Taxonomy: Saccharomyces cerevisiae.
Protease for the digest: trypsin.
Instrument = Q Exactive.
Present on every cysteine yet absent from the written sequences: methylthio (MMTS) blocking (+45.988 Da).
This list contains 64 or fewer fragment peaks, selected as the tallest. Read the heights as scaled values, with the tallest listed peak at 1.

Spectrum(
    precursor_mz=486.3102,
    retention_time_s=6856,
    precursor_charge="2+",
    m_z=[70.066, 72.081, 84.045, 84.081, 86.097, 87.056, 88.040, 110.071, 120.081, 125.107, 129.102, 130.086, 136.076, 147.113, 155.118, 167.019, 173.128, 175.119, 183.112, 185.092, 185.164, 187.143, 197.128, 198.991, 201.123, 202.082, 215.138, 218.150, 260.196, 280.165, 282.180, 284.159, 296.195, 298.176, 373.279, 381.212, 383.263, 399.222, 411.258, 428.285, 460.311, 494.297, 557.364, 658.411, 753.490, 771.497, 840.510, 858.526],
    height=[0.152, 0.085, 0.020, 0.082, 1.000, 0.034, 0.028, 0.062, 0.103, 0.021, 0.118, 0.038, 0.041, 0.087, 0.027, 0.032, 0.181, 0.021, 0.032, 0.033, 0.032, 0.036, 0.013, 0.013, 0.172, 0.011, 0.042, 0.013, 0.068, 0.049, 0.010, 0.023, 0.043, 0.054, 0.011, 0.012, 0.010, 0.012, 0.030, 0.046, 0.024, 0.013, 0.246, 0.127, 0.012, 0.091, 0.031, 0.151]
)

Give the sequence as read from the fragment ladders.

With m/z 486.3102 and charge 2+, the precursor has a neutral mass of 970.606 Da.

y series, C-terminal end first, starting from the mass of water plus a proton (19.018):
y1 147.113: +128.095 = K
y2 260.196: +113.083 = L/I
y3 373.279: +113.083 = L/I
y4 460.311: +87.032 = S
y5 557.364: +97.053 = P
y6 658.411: +101.047 = T
y7 771.497: +113.086 = L/I
y8 858.526: +87.029 = S
Beyond the last y ion, up to the whole peptide (MH+): 113.09 = L/I

Peptide match LSLTPSILK; calc. mass 970.606 Da. Telling L from I takes more than these masses.

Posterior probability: 99%
Annotation:
| m/z | ion |
|---|---|
| 147.113 | y1 |
| 260.196 | y2 |
| 373.279 | y3 |
| 460.311 | y4 |
| 557.364 | y5 |
| 658.411 | y6 |
| 771.497 | y7 |
| 858.526 | y8 |
| 201.123 | b2 |
| 129.102 | y1-H2O |
| 130.086 | y1-NH3 |
| 753.490 | y7-H2O |
| 840.510 | y8-H2O |
| 183.112 | b2-H2O |
| 296.195 | b3-H2O |
| 494.297 | b5-H2O |
| 173.128 | a2 |
| 185.092 | internal PS |
| 187.143 | internal LT-CO |
| 197.128 | internal LT-H2O |
| 215.138 | internal LT |
| 280.165 | internal PSI-H2O |
| 298.176 | internal PSI |
| 399.222 | internal SLTP |
| 411.258 | internal PSIL |
| 70.066 | P immonium |
| 84.081 | K-NH3 immonium |
| 86.097 | L/I immonium |